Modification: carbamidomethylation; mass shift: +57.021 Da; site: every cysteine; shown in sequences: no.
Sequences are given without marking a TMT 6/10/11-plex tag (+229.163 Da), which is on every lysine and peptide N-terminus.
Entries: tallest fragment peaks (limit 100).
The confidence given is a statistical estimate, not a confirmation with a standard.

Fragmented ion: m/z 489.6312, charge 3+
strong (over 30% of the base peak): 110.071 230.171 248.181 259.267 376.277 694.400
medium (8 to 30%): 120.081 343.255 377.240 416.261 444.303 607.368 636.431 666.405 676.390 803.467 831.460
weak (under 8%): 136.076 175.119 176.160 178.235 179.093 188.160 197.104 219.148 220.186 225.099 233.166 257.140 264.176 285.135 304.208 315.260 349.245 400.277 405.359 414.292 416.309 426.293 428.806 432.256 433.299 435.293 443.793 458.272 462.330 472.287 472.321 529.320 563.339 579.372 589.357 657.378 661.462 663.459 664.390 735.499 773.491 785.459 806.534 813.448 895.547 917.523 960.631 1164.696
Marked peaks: y1 376.28 | y3 636.43 | y4 773.49 | b1 343.26 | b2 444.30 | b3 607.37 | b4 694.40 | b5 831.46 | b2-H2O 426.29 | b3-H2O 589.36 | b4-H2O 676.39 | b5-H2O 813.45 | a1 315.26 | a2 416.31 | a3 579.37 | a4 666.41 | a5 803.47 | int(SH-CO) 197.10 | int(SH) 225.10 | int(HF-CO) 257.14 | int(HF) 285.14 | imm H 110.07 | imm F 120.08 | imm Y 136.08 | whole tag 230.17
Proposed sequence: LTYSHFLK
Confidence: 0.99
Molecular formula: C65[13C]8H113N13[15N]2O16; Theoretical neutral mass: 1465.8699 Da; Intensity explained: 57%; Cleavages seen: 6 of 7; Protein match: tRNA (guanine-N(7)-)-methyltransferase (trmB, O34522); Protein positions: 130-137; Taxon: Bacillus subtilis; Precursor neutral mass: 1465.872 Da

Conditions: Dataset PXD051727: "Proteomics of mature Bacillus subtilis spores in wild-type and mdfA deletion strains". The sample derives from Bacillus subtilis PY79. The sample: strain: PY79; material: mature spores; extract: high pH reversed-phase peptide fraction; fraction: 8. Digestion: trypsin. The mass spectrometer used for acquisition was Orbitrap Fusion.